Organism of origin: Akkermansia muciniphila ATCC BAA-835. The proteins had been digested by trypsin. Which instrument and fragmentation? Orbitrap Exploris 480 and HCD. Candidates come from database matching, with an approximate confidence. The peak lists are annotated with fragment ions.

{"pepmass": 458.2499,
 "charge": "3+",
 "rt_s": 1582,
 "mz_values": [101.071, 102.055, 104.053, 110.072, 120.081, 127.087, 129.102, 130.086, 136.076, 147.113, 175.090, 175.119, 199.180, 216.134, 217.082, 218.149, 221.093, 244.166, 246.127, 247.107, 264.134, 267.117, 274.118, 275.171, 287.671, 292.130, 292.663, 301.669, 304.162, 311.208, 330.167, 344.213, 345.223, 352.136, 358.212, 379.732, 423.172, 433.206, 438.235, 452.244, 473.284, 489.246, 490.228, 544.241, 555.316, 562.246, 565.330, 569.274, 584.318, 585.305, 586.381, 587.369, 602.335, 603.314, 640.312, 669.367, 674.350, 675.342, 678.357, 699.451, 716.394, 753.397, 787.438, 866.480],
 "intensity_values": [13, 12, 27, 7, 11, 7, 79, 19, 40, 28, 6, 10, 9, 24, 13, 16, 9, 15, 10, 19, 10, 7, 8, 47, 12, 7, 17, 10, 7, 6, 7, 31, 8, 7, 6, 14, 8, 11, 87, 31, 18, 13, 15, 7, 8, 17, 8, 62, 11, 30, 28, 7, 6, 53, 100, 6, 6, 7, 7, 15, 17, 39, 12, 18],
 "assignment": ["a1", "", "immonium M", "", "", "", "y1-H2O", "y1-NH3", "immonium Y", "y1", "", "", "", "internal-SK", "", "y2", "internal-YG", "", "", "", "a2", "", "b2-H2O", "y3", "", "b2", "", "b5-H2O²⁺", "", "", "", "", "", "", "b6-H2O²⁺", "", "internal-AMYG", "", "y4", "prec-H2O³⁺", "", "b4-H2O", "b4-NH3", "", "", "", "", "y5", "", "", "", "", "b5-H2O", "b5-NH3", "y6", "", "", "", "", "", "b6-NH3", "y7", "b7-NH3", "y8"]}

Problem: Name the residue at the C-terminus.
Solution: It is lysine (K).

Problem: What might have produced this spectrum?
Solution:
#1 QYSKLLAMYGAK 99%

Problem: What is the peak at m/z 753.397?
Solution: At m/z 753.397 the ion is y7, which denotes the last 7 residues (LAMYGAK), charge 1+.

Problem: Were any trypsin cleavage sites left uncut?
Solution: Missed after K4; count 1.

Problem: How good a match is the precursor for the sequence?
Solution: Computed m/z 458.2480, giving +4.2 ppm error.

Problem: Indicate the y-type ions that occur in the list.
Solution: y1, y2, y3, y4, y5, y6, y7 and y8.